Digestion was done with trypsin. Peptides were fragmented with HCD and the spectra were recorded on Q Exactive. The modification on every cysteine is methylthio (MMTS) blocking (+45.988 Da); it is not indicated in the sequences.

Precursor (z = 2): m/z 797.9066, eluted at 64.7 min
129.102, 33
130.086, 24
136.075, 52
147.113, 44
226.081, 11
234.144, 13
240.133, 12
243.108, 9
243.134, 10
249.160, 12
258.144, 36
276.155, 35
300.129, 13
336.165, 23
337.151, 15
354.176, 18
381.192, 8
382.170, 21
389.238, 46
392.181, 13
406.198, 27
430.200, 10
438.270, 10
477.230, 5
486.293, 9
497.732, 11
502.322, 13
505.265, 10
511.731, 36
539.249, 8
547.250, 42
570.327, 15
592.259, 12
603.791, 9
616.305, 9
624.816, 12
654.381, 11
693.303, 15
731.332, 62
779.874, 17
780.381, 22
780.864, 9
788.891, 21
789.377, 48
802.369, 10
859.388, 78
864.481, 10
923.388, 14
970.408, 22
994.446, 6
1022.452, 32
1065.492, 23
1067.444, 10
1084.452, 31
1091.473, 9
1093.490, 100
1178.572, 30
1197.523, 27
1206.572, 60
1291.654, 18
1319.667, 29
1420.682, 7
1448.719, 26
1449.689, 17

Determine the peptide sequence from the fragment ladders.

With a charge of 2+, the precursor at m/z 797.9066 amounts to 1593.799 Da as a neutral molecule.

y ladder from the C-terminus, baseline water + proton = 19.018:
y1 147.113: +128.095 = K
y2 276.155: +129.042 = E
y3 389.238: +113.083 = L/I
y4 502.322: +113.084 = L/I
y 864.481: +362.159 = a stretch of undetermined residues
End of the y ladder to MH+: 730.32 = a stretch of undetermined residues

b series, reading in from the N-terminus, initial value a proton (1.007):
b 616.305: +615.298 = a stretch of undetermined residues
b 731.332: +115.027 = D
b 802.369: +71.037 = A
b 859.388: +57.019 = G
b 1022.452: +163.064 = Y
b 1093.490: +71.038 = A
b 1206.572: +113.082 = L/I
b 1319.667: +113.095 = L/I
Between the last b ion and the whole peptide (MH+ - H2O): 257.13 = a gap (could be A + W, or E + K, in either order)

Together the steps give <615.298>DAGYALLEK, with each open stretch written as its mass. L = Leu or Ile.

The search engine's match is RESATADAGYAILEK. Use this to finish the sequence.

- RESATA: calculated 615.298, observed 615.298
Calculated mass 1593.800 Da; observed 1593.799 Da.

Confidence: secure
Annotated peaks: 129.10 (y1-H2O), 130.09 (y1-NH3), 136.08 (imm Y), 147.11 (y1), 243.13 (internal LE), 258.14 (y2-H2O), 276.16 (y2), 389.24 (y3), 430.20 (b9++), 502.32 (y4), 511.73 (b10++), 547.25 (b11++), 603.79 (b12++), 616.31 (b6), 731.33 (b7), 802.37 (b8), 859.39 (b9), 864.48 (y8), 1022.45 (b10), 1065.49 (a11), 1093.49 (b11), 1178.57 (a12), 1206.57 (b12), 1291.65 (y13-H2O), 1319.67 (b13), 1420.68 (y14-H2O)